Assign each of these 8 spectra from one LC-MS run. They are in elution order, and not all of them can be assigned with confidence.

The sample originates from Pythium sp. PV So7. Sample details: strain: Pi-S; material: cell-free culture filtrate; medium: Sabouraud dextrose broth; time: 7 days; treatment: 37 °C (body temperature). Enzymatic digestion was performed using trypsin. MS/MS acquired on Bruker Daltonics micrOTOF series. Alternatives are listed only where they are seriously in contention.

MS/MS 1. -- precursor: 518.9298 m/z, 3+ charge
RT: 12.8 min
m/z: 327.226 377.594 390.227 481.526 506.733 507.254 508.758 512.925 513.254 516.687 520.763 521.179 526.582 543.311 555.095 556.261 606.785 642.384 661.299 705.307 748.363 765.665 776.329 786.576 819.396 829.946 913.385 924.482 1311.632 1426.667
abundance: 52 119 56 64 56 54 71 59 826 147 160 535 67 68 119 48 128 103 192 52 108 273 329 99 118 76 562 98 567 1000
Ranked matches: unassigned

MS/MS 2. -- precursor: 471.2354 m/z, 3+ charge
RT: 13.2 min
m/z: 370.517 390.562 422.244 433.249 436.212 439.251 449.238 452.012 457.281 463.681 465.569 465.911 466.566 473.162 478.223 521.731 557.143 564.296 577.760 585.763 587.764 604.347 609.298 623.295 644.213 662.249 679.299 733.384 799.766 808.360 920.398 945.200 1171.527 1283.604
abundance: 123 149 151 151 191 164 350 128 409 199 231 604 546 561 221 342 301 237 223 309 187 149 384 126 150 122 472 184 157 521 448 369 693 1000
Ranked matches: no peptide assigned

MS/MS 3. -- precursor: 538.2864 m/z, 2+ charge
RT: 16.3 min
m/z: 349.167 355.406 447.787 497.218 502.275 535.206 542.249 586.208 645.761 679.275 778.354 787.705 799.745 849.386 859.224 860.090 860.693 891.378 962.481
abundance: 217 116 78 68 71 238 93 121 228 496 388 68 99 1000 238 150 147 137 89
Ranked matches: {"LLAVTNDC[Carbamidomethyl]R[Methyl]": 0.55, "LLAVTND[Methyl]C[Carbamidomethyl]R": 0.30}
Localization is not certain.
Labelled peaks, assuming the first: y2 (349.167); y5 (679.275); y6 (778.354); y7 (849.386); y8 (962.481)

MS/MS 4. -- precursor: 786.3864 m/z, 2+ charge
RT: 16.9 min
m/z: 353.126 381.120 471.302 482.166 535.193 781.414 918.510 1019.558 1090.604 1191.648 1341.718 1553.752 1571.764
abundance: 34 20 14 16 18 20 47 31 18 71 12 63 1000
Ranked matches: {"[Carbamidomethyl]-C[Carbamidomethyl]YTATGYNLARPK": 0.40}
Labelled peaks: a2 (353.126); b2 (381.120); y4 (471.302); b3 (482.166); b4-H2O (535.193); y8 (918.510); y9 (1019.558); y10 (1090.604); y11 (1191.648); precursor (1571.764)

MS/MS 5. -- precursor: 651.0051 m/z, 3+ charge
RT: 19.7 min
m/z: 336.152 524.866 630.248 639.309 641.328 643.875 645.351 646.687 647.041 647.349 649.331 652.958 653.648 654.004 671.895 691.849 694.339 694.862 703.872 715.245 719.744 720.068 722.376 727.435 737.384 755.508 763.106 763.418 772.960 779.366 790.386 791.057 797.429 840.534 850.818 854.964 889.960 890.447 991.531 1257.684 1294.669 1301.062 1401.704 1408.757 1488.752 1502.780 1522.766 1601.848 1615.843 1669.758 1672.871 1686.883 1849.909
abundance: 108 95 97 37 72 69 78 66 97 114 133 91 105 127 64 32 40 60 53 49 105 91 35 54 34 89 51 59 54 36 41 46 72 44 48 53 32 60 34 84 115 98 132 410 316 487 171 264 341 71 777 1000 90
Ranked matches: not identified

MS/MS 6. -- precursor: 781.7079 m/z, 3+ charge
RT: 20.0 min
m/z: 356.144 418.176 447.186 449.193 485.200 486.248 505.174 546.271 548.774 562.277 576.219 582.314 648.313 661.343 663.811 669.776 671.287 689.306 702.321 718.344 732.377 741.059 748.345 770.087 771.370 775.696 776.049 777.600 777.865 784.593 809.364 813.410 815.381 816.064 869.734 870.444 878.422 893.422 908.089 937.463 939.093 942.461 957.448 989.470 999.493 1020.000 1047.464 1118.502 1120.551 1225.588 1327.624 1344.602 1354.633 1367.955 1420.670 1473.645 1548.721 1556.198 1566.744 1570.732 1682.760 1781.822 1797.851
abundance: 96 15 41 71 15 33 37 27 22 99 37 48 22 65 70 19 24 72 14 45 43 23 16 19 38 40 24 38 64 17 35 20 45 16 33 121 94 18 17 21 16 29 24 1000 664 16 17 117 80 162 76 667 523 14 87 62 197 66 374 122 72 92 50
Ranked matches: {"C[Carbamidomethyl]SLKPGARAPEEPC[Carbamidomethyl]EVIC[Carbamidomethyl]NR": 0.40}
Labelled peaks: y3 (449.193); y4 (562.277); y5 (661.343); precursor-H2O³⁺ (775.696); y13²⁺ (815.381); b8 (870.444); y8 (1047.464); y12 (1473.645); b15 (1682.760); b16 (1781.822)

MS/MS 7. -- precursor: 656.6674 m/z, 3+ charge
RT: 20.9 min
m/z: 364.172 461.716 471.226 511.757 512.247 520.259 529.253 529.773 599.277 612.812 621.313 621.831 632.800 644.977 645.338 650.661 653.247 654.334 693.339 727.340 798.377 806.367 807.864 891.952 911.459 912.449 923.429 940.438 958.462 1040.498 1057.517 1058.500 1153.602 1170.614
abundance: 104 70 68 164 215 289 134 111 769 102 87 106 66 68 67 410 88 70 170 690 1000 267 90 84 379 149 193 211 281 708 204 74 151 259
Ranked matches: not identified

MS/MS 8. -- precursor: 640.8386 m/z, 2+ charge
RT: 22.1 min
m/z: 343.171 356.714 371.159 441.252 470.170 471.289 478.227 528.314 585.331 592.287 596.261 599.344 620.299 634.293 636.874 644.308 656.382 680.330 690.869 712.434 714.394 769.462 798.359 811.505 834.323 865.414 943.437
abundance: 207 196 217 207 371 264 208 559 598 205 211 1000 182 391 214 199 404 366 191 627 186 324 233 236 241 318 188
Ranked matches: {"PPDC[Carbamidomethyl]VIAGLNPK": 0.85}
Labelled peaks: y7²⁺ (356.714); b4 (470.170); y4 (471.289); y5 (528.314); y6 (599.344); y7 (712.434); y8 (811.505)